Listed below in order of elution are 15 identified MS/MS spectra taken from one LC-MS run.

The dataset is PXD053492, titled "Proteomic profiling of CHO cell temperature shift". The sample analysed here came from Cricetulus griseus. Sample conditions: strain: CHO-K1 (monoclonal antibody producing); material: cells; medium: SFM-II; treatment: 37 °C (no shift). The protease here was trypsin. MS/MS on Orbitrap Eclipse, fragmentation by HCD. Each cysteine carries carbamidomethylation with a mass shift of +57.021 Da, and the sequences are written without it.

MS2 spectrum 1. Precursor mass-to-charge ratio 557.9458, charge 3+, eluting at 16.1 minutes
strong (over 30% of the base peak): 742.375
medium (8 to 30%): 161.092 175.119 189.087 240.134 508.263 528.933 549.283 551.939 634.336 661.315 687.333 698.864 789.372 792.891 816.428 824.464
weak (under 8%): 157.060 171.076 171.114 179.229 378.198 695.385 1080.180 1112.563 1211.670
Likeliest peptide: STSERPPKQEDLER (prob. 0.99)
Precursor mass error: -4.1 ppm
Cleavages seen: 7 of 13
Species: Cricetulus griseus
Neutral mass: 1670.816 Da
What each peak is: {"175.119": "y(1) +R", "661.315": "y(5)", "789.372": "y(6) +Q", "634.336": "y(10)^2+", "698.864": "y(11)^2+ +E", "742.375": "y(12)^2+ +S", "792.891": "y(13)^2+ +T", "528.933": "y(13)^3+", "189.087": "b(2) +ST", "171.076": "b(2)-H2O", "161.092": "a(2)", "551.939": "precursor-H2O^3+"}

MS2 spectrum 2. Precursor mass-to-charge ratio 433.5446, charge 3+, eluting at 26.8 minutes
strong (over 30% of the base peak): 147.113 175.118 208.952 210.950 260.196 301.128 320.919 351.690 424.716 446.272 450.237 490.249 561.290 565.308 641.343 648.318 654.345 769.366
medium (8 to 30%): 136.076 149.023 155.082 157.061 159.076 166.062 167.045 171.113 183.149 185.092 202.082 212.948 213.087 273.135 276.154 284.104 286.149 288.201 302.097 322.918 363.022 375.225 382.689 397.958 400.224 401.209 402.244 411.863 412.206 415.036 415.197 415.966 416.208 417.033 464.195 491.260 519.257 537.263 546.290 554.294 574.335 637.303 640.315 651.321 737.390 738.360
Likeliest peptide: KSSFSNSADDIK (prob. 0.99)
Precursor mass error: -2.3 ppm
Cleavages seen: 8 of 11
Species: Cricetulus griseus
Neutral mass: 1297.612 Da
What each peak is: {"147.113": "y(1) +K", "260.196": "y(2) +I", "375.225": "y(3) +D", "490.249": "y(4) +D", "561.290": "y(5) +A", "648.318": "y(6) +S", "450.237": "b(4)", "537.263": "b(5) +S", "651.321": "b(6) +N", "519.257": "b(5)-H2O", "302.097": "internal ADD"}

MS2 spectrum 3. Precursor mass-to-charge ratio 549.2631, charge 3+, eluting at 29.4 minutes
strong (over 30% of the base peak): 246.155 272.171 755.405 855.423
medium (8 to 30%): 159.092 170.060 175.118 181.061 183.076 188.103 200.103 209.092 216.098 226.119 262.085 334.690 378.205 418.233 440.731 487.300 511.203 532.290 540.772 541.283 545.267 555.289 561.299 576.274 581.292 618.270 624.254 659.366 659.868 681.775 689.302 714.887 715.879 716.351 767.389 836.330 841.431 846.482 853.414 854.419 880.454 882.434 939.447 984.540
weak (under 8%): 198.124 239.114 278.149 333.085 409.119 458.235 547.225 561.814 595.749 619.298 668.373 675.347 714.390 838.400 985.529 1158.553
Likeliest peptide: NTSGKDYPDIHEAAK (prob. 0.90)
Precursor mass error: -4.2 ppm
Cleavages seen: 6 of 14
Neutral mass: 1644.767 Da
What each peak is: {"418.233": "y(4)", "555.289": "y(5) +H", "278.149": "y(5)^2+", "668.373": "y(6) +I", "334.690": "y(6)^2+", "880.454": "y(8) +PD", "440.731": "y(8)^2+", "1158.553": "y(10) +DY", "216.098": "b(2) +NT", "188.103": "a(2)"}

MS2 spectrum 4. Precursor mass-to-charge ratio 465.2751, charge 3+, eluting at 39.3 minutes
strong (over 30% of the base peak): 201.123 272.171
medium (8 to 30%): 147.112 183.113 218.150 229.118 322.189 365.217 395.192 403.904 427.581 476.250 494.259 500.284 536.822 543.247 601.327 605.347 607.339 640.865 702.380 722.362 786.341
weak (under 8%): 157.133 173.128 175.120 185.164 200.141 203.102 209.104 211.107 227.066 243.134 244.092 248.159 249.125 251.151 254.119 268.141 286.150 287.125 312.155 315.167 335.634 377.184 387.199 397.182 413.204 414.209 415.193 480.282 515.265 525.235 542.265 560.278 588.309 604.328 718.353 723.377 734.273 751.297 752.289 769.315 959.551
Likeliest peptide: IAHLAGVKDQLTK (prob. 0.90)
Precursor mass error: -3.9 ppm
Cleavages seen: 7 of 12
Neutral mass: 1392.803 Da
What each peak is: {"147.112": "y(1) +K", "248.159": "y(2) +T", "604.328": "y(5) +DQL", "959.551": "y(9)", "480.282": "y(9)^2+", "536.822": "y(10)^2+ +L", "605.347": "y(11)^2+ +H", "403.904": "y(11)^3+", "640.865": "y(12)^2+ +A", "427.581": "y(12)^3+", "322.189": "b(3) +IAH", "157.133": "a(2)"}
Likely interfering peptide: EREQQDLEFAK/3 at m/z 464.90, with y(2) 218.150, b(2) 286.150, y(3) 365.217, b(3) 415.193, y(4) 494.259, b(4) 543.247, y(5) 607.339

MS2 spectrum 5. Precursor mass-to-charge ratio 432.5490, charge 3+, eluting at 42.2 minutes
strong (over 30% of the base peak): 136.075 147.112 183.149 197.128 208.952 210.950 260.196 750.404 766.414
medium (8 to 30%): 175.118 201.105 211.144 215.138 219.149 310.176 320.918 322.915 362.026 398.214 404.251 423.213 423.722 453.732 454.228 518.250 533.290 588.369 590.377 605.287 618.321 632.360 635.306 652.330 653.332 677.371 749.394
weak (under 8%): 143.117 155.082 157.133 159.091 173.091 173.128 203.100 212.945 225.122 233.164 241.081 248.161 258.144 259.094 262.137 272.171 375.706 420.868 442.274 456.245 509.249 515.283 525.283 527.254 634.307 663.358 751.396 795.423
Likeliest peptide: ELEEYVEKEK (prob. 0.99)
Precursor mass error: -3.2 ppm
Cleavages seen: 6 of 9
Neutral mass: 1294.625 Da
What each peak is: {"147.112": "y(1) +K", "404.251": "y(3) +KE", "533.290": "y(4) +E", "632.360": "y(5) +V", "795.423": "y(6) +Y", "398.214": "y(6)^2+", "527.254": "y(8)^2+ +EE", "258.144": "y(2)-H2O", "515.283": "y(4)-H2O", "453.732": "y(7)-H2O^2+", "454.228": "y(7)-NH3^2+", "518.250": "y(8)-H2O^2+", "225.122": "b(2)-H2O", "215.138": "a(2)", "136.075": "imm Y"}

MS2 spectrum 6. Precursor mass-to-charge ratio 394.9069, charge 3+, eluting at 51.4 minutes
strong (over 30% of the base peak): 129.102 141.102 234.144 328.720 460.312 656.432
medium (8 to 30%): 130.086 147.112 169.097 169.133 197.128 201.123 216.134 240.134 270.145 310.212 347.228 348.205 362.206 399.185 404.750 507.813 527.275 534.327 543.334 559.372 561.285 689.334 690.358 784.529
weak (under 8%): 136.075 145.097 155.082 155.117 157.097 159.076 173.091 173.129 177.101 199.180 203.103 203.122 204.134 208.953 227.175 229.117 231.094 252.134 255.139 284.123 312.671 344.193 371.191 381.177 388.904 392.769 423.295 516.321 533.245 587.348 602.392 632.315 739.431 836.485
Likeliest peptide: KAHAALMLLSK (prob. 0.90)
Precursor mass error: +2.9 ppm
Cleavages seen: 4 of 10
Species: Cricetulus griseus
Neutral mass: 1181.699 Da
What each peak is: {"147.112": "y(1) +K", "234.144": "y(2) +S", "347.228": "y(3) +L", "460.312": "y(4) +L", "836.485": "b(8)", "129.102": "y(1)-H2O", "130.086": "y(1)-NH3", "216.134": "y(2)-H2O", "388.904": "precursor-H2O^3+"}

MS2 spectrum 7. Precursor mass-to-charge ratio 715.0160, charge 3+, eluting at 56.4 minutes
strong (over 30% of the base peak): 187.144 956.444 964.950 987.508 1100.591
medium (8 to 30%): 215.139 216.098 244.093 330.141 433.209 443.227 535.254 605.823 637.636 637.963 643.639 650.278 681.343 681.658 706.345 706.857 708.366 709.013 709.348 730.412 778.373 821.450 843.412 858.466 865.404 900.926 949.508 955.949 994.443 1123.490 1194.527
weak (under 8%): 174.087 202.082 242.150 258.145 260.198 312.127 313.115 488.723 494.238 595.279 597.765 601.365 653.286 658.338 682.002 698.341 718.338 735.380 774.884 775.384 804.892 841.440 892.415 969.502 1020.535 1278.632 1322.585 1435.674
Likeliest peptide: TIQDHLLQAEESKDQMEK (prob. 0.99)
Precursor mass error: -0.1 ppm
Cleavages seen: 13 of 17
Neutral mass: 2142.026 Da
What each peak is: {"535.254": "y(4)", "650.278": "y(5) +D", "778.373": "y(6) +K", "865.404": "y(7) +S", "433.209": "y(7)^2+", "994.443": "y(8) +E", "1123.490": "y(9) +E", "1194.527": "y(10) +A", "597.765": "y(10)^2+", "1322.585": "y(11) +Q", "1435.674": "y(12) +L", "718.338": "y(12)^2+", "774.884": "y(13)^2+ +L", "843.412": "y(14)^2+ +H", "900.926": "y(15)^2+ +D", "964.950": "y(16)^2+ +Q", "643.639": "y(16)^3+", "215.139": "b(2) +TI", "595.279": "b(5) +QDH", "708.366": "b(6) +L", "821.450": "b(7) +L", "949.508": "b(8) +Q", "1020.535": "b(9) +A", "1278.632": "b(11) +EE", "804.892": "b(14)^2+ +SKD", "258.145": "y(2)-H2O", "488.723": "y(8)-H2O^2+", "653.286": "y(11)-NH3^2+", "892.415": "y(15)-NH3^2+", "955.949": "y(16)-H2O^2+", "956.444": "y(16)-NH3^2+", "187.144": "a(2)", "709.013": "precursor-H2O^3+", "709.348": "precursor-NH3^3+", "216.098": "internal QD-CO", "242.150": "internal IQ", "244.093": "internal QD", "494.238": "internal IQDH", "775.384": "y(13)^2+ isotope"}

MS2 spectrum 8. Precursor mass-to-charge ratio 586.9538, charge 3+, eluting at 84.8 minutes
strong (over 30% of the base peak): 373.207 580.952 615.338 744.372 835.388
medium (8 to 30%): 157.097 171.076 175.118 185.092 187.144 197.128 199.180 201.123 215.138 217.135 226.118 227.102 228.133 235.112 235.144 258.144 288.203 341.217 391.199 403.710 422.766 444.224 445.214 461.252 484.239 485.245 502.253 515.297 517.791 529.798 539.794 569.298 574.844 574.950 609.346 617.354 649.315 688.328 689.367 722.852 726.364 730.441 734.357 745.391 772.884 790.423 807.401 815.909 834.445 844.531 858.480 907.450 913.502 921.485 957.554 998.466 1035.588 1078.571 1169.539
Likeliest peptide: QSVFKDFYELEPEK (prob. 0.99)
Precursor mass error: -6.6 ppm
Cleavages seen: 9 of 13
Neutral mass: 1757.840 Da
What each peak is: {"373.207": "y(3) +PEK", "502.253": "y(4) +E", "615.338": "y(5) +L", "744.372": "y(6) +E", "907.450": "y(7) +Y", "1169.539": "y(9) +DF", "649.315": "y(10)^2+ +K", "722.852": "y(11)^2+ +F", "815.909": "y(13)^2+ +SV", "258.144": "y(2)-H2O", "484.239": "y(4)-H2O", "726.364": "y(6)-H2O", "807.401": "y(13)-NH3^2+", "444.224": "b(4)-H2O", "445.214": "b(4)-NH3", "688.328": "b(6)-NH3", "835.388": "b(7)-NH3", "998.466": "b(8)-NH3", "580.952": "precursor-H2O^3+", "227.102": "internal EP", "391.199": "internal FKD"}

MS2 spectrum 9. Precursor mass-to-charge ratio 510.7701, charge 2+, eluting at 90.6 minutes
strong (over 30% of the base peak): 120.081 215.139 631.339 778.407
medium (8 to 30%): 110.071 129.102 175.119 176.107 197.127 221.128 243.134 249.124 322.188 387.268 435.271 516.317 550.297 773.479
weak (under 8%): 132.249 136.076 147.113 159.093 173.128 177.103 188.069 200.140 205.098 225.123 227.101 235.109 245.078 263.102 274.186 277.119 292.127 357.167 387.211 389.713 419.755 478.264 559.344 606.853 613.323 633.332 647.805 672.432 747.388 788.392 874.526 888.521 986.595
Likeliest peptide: ELFDELVR (prob. 0.99)
Precursor mass error: -3.0 ppm
Cleavages seen: 6 of 7
Species: Cricetulus griseus
Neutral mass: 1019.526 Da
What each peak is: {"175.119": "y(1) +R", "274.186": "y(2) +V", "387.268": "y(3) +L", "516.317": "y(4) +E", "631.339": "y(5) +D", "778.407": "y(6) +F", "389.713": "y(6)^2+", "243.134": "b(2) +EL", "613.323": "y(5)-H2O", "225.123": "b(2)-H2O", "215.139": "a(2)", "235.109": "internal FD-CO", "245.078": "internal DE", "263.102": "internal FD", "120.081": "imm F"}
Likely interfering peptide: FTTLEGLLK/2 at m/z 511.30, with y(1) 147.113, b(2) 249.124, y(5) 559.344, y(6) 672.432, y(7) 773.479, y(8) 874.526

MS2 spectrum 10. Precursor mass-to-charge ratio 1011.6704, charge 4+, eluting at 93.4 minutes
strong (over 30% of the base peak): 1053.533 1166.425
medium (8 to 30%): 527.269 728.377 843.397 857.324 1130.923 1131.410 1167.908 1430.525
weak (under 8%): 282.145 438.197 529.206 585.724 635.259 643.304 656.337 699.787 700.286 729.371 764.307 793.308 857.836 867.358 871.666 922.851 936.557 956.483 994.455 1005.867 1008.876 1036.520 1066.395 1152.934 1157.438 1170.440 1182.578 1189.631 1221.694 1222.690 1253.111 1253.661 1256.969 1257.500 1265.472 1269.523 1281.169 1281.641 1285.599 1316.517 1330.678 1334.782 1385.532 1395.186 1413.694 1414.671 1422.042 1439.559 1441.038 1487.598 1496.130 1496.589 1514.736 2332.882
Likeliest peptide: HAEDREEGMDVEEGEMGDDEAPTTCSIPIDYNLYR (prob. 0.99)
Precursor mass error: -6.3 ppm
Cleavages seen: 19 of 34
Neutral mass: 4042.652 Da
What each peak is: {"728.377": "y(5)", "843.397": "y(6) +D", "956.483": "y(7) +I", "1053.533": "y(8) +P", "527.269": "y(8)^2+", "1253.661": "y(10) +SI", "1413.694": "y(11) +C", "1514.736": "y(12) +T", "867.358": "b(7)", "1170.440": "b(10) +GMD", "585.724": "b(10)^2+", "1269.523": "b(11) +V", "635.259": "b(11)^2+", "699.787": "b(12)^2+ +E", "764.307": "b(13)^2+ +E", "857.324": "b(15)^2+ +GE", "922.851": "b(16)^2+ +M", "1008.876": "b(18)^2+ +GD", "1066.395": "b(19)^2+ +D", "1130.923": "b(20)^2+ +E", "1166.425": "b(21)^2+ +A", "1265.472": "b(23)^2+ +PT", "1439.559": "b(26)^2+ +TCS", "1036.520": "y(8)-NH3", "1157.438": "b(21)-H2O^2+", "1256.969": "b(23)-NH3^2+", "1430.525": "b(26)-H2O^2+", "1487.598": "b(27)-NH3^2+", "700.286": "b(12)^2+ isotope"}

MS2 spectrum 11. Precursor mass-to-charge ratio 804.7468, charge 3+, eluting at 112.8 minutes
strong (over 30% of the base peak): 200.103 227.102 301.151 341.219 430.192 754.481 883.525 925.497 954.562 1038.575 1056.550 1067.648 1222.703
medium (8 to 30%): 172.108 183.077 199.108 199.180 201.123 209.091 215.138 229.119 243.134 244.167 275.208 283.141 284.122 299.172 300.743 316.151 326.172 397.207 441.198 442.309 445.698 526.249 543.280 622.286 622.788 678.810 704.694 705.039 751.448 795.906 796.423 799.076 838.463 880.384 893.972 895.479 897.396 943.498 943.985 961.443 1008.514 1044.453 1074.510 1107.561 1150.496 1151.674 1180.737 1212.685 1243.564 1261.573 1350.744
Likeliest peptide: QATPEVDSSFQAILSSYEALKK (prob. 0.99)
Precursor mass error: -1.4 ppm
Cleavages seen: 12 of 21
Species: Cricetulus griseus
Neutral mass: 2411.219 Da
What each peak is: {"275.208": "y(2) +KK", "751.448": "y(6)", "838.463": "y(7) +S", "925.497": "y(8) +S", "1038.575": "y(9) +L", "1151.674": "y(10) +I", "1222.703": "y(11) +A", "1350.744": "y(12) +Q", "893.972": "y(16)^2+", "943.498": "y(17)^2+ +V", "1056.550": "y(19)^2+ +PE", "200.103": "b(2) +QA", "301.151": "b(3) +T", "1261.573": "b(12)", "442.309": "y(4)-NH3", "183.077": "b(2)-NH3", "283.141": "b(3)-H2O", "284.122": "b(3)-NH3", "897.396": "b(9)-H2O", "1044.453": "b(10)-H2O", "1243.564": "b(12)-H2O", "172.108": "a(2)", "799.076": "precursor-NH3^3+", "199.108": "internal TP", "201.123": "internal LS", "209.091": "internal PE-H2O", "227.102": "internal PE", "229.119": "internal EV", "326.172": "internal PEV", "441.198": "internal PEVD"}

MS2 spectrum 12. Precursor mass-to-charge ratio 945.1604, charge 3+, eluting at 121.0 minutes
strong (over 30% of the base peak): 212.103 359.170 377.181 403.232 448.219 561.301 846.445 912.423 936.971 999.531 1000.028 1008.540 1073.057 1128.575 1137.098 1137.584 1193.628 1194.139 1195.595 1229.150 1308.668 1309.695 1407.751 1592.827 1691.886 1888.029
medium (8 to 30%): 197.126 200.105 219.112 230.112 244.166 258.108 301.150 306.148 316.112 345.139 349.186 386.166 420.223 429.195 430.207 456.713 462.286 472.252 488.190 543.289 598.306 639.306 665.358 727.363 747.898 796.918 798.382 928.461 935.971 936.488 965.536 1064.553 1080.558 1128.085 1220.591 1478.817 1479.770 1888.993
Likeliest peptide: ASAFALQEQPVVNAVIDDATKEVVYR (prob. 0.99)
Precursor mass error: -2.3 ppm
Cleavages seen: 15 of 25
Neutral mass: 2832.459 Da
What each peak is: {"665.358": "y(5)", "965.536": "y(8) +ATK", "1080.558": "y(9) +D", "1195.595": "y(10) +D", "598.306": "y(10)^2+", "1308.668": "y(11) +I", "1407.751": "y(12) +V", "1592.827": "y(14) +NA", "796.918": "y(14)^2+", "1691.886": "y(15) +V", "846.445": "y(15)^2+", "1888.029": "y(17) +PV", "1008.540": "y(18)^2+ +Q", "1073.057": "y(19)^2+ +E", "1137.098": "y(20)^2+ +Q", "1193.628": "y(21)^2+ +L", "1229.150": "y(22)^2+ +A", "230.112": "b(3) +ASA", "377.181": "b(4) +F", "448.219": "b(5) +A", "561.301": "b(6) +L", "420.223": "y(3)-NH3", "999.531": "y(18)-H2O^2+", "1000.028": "y(18)-NH3^2+", "1064.553": "y(19)-NH3^2+", "1128.085": "y(20)-H2O^2+", "1128.575": "y(20)-NH3^2+", "212.103": "b(3)-H2O", "359.170": "b(4)-H2O", "430.207": "b(5)-H2O", "543.289": "b(6)-H2O", "928.461": "b(9)-H2O", "349.186": "a(4)", "197.126": "internal PV", "219.112": "internal AF", "258.108": "internal QE", "386.166": "internal QEQ", "403.232": "internal AFAL", "1194.139": "y(21)^2+ isotope"}

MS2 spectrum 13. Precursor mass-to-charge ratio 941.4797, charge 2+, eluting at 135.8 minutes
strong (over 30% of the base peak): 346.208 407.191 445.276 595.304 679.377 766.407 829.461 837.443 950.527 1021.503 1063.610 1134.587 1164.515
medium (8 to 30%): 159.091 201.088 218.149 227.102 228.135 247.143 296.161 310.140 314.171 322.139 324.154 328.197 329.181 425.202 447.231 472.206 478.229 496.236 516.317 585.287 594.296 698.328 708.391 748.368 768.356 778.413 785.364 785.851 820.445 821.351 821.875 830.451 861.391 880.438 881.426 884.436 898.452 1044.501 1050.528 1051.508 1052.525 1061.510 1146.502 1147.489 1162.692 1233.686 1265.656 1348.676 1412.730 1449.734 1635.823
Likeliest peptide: VFWTDVINEAIFSANR (prob. 0.90)
Precursor mass error: +1.5 ppm
Cleavages seen: 8 of 15
Neutral mass: 1880.945 Da
What each peak is: {"447.231": "y(4)", "594.296": "y(5) +F", "778.413": "y(7) +AI", "1021.503": "y(9) +NE", "1134.587": "y(10) +I", "1348.676": "y(12) +DV", "1449.734": "y(13) +T", "1635.823": "y(14) +W", "247.143": "b(2) +VF", "748.368": "b(6)", "159.091": "imm W"}

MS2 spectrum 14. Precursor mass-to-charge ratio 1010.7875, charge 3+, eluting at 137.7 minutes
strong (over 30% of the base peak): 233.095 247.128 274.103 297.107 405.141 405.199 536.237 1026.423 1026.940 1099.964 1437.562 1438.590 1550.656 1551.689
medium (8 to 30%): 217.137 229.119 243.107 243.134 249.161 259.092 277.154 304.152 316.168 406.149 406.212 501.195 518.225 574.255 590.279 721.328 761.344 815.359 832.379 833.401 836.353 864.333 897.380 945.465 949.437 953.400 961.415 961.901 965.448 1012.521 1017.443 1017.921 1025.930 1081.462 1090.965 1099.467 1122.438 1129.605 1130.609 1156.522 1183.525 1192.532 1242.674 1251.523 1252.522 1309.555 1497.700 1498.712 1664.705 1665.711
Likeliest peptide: AMIEEFDKDGDGEINQEEFIAIMTGDI (prob. 0.99)
Precursor mass error: -3.8 ppm
Cleavages seen: 15 of 26
Species: Cricetulus griseus
Neutral mass: 3029.341 Da
What each peak is: {"247.128": "y(2) +DI", "304.152": "y(3) +G", "405.199": "y(4) +T", "536.237": "y(5) +M", "316.168": "b(3) +AMI", "574.255": "b(5) +EE", "721.328": "b(6) +F", "836.353": "b(7) +D", "1251.523": "b(11)", "1437.562": "b(13) +GE", "1550.656": "b(14) +I", "1664.705": "b(15) +N", "961.415": "b(17)^2+ +QE", "1025.930": "b(18)^2+ +E", "1099.467": "b(19)^2+ +F", "229.119": "y(2)-H2O", "518.225": "y(5)-H2O", "1090.965": "b(19)-NH3^2+", "274.103": "internal TGD", "405.141": "internal MTGD", "501.195": "internal NQEE", "1252.522": "b(11) isotope", "1665.711": "b(15) isotope"}

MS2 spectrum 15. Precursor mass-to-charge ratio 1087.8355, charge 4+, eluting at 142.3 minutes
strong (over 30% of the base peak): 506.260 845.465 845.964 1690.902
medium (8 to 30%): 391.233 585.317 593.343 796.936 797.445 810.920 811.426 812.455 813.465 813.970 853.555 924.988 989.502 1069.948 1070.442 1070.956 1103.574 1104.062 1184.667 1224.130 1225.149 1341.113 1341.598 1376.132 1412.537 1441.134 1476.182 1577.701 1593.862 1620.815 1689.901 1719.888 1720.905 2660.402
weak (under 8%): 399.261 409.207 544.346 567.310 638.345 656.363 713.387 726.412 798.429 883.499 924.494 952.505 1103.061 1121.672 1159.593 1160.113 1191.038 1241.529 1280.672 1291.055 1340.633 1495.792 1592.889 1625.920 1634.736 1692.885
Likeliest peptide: VFLSPDLEHQLQNVVQELDLEIVPPPVDPSM(ox)PVILNIGK (prob. 0.90)
Precursor mass error: +1.2 ppm
Cleavages seen: 13 of 38
Neutral mass: 4347.313 Da
What each peak is: {"544.346": "y(5)", "853.555": "y(8) +PVI", "1184.667": "y(11) +PSM(ox)", "1495.792": "y(14) +PVD", "1592.889": "y(15) +P", "796.936": "y(15)^2+", "1689.901": "y(16) +P", "845.465": "y(16)^2+", "1620.815": "b(14)", "810.920": "b(14)^2+", "1719.888": "b(15) +V", "924.494": "b(16)^2+ +Q", "1103.061": "b(19)^2+ +ELD", "1159.593": "b(20)^2+ +L", "1224.130": "b(21)^2+ +E", "1280.672": "b(22)^2+ +I", "1625.920": "y(16)-CH4SO", "813.465": "y(16)-CH4SO^2+", "391.233": "internal VPPP", "409.207": "internal PPVD", "506.260": "internal PPPVD", "797.445": "y(15)^2+ isotope", "811.426": "b(14)^2+ isotope", "813.970": "y(16)-CH4SO^2+ isotope", "845.964": "y(16)^2+ isotope", "924.988": "b(16)^2+ isotope", "1690.902": "y(16) isotope", "1720.905": "b(15) isotope"}